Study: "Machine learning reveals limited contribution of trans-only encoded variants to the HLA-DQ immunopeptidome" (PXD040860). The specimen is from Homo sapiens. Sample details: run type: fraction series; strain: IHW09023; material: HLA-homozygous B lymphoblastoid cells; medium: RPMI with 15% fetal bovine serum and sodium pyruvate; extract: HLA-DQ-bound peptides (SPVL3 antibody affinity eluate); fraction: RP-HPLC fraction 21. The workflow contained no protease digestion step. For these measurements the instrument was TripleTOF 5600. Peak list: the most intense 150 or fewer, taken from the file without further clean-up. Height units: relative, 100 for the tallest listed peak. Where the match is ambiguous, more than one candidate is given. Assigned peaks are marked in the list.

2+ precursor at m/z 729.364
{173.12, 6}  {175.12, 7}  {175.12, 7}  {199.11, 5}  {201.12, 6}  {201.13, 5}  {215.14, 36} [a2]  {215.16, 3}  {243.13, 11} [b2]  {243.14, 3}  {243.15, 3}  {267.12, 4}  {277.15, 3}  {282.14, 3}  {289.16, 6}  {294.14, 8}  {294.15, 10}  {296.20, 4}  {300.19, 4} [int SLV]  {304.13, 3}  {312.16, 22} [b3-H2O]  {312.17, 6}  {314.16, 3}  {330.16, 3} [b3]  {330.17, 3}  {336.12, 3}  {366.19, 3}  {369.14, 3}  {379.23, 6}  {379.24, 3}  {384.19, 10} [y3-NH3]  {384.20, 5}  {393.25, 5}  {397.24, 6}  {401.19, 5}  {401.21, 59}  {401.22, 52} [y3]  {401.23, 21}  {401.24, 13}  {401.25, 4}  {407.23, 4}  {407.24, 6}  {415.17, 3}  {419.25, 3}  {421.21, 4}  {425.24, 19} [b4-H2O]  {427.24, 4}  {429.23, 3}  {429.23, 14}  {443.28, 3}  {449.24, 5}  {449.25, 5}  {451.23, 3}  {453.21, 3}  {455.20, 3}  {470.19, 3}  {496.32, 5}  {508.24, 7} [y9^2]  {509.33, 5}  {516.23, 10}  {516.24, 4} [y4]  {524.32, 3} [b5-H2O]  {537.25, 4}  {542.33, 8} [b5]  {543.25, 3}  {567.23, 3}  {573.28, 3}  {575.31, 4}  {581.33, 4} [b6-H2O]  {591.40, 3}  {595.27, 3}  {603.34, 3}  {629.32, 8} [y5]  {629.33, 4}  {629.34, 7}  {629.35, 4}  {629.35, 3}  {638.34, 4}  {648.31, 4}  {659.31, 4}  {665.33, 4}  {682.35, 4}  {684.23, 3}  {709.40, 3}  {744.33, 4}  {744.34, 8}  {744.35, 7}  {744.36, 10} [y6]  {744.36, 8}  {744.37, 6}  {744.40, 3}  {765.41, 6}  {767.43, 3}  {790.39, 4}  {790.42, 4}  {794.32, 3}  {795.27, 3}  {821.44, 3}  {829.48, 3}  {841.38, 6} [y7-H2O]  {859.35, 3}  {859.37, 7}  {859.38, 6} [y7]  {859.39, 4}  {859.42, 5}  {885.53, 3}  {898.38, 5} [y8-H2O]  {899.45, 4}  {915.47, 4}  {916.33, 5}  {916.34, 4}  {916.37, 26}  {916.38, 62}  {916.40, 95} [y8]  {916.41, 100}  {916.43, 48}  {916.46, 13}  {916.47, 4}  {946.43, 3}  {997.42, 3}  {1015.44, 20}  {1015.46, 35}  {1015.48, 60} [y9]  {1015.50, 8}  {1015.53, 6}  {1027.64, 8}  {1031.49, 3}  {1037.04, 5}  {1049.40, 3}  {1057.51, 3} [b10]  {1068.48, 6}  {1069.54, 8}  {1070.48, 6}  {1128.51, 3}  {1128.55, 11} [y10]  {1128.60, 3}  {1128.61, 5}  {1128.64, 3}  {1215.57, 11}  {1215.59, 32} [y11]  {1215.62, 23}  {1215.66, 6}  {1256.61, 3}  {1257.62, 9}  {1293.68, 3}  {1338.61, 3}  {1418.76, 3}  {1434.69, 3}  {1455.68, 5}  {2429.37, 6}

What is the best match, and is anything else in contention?
EISLVGDDLDPER (confidence 99%)